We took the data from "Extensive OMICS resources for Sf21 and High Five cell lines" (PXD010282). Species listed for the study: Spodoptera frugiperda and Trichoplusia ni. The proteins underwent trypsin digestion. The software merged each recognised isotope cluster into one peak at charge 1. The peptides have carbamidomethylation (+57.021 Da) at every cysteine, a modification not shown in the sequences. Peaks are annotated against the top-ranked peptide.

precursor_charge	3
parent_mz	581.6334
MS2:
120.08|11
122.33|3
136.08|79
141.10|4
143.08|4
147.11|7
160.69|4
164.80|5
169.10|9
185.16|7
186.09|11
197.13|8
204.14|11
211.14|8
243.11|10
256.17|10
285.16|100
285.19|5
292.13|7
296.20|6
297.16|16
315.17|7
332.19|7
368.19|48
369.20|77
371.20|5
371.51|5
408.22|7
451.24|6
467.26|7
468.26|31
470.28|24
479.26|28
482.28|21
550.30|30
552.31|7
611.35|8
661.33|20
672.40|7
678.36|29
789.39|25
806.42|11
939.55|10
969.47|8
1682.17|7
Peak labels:
Imm-Y 136.08
y5 550.30
y6 678.36
y4 479.26
y7-NH3 789.39
y6-NH3 661.33
y2 204.14
y7 806.42
Imm-F 120.08
b3 256.17
b6 611.35
y8 969.47
y1 147.11
y3 332.19
y3-NH3 315.17
b2 143.08
Match: AALLNQYYQQAFQGK
Match confidence: almost certain, 99%
Not ruled out: none
Molecular formula: C80H119N21O23
Monoisotopic mass: 1741.8788 Da
Precursor mass error: -0.2 ppm
Share of listed intensity explained: 39%
Bonds covered: 11 of 14
Residues whose order the peaks leave open: L4-Q6